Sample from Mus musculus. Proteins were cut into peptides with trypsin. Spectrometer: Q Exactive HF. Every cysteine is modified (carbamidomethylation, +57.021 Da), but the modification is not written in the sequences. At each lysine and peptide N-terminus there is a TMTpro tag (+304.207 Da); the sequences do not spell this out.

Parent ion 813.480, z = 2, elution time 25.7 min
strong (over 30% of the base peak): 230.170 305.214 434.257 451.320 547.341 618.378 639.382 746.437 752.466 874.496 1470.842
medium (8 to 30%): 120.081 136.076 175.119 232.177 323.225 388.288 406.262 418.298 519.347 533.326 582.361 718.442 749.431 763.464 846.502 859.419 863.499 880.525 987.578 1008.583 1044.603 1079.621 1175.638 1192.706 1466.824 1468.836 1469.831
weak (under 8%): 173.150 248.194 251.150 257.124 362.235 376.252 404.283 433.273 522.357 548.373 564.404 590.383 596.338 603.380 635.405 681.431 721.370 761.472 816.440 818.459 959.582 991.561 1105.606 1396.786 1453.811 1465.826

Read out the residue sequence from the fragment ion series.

Precursor m/z 813.480, charge 2+, neutral mass 1624.945 Da.

Reading from the C-terminal end, the y series starts at water plus a proton (19.018):
y1 451.320: +432.302 = K(+304.21)
y2 582.361: +131.041 = M
y3 639.382: +57.021 = G
y4 752.466: +113.084 = L/I
y5 880.525: +128.059 = Q
y6 1008.583: +128.058 = Q
y7 1079.621: +71.038 = A
y8 1192.706: +113.085 = L/I
Last y ion to whole peptide (MH+): 433.25 = E with the terminal +304.21

Take a proton (1.007) as the start and read the b series from the N-terminus:
b1 434.257: +433.250 = E with the terminal +304.21
b2 547.341: +113.084 = L/I
b3 618.378: +71.037 = A
b4 746.437: +128.059 = Q
b5 874.496: +128.059 = Q
b6 987.578: +113.082 = L/I
b7 1044.603: +57.025 = G
b8 1175.638: +131.035 = M
Difference between MH+ less water and the last b ion: 432.30 = K(+304.21)

The peptide EIAQQLGMK is the match, with a theoretical mass of 1624.947 Da. Note that the steps do not separate L from I.

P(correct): 0.99
Interpreted peaks:
int. QQ	257.124
tag ion	305.214
a1	406.262
b1	434.257
y1	451.320
a2	519.347
b2	547.341
y2	582.361
a3	590.383
b3	618.378
y3	639.382
a4	718.442
b4	746.437
y4	752.466
a5	846.502
y5-NH3	863.499
b5	874.496
y5	880.525
a6	959.582
b6	987.578
y6-NH3	991.561
y6	1008.583
b7	1044.603
y7	1079.621
b8	1175.638
y8	1192.706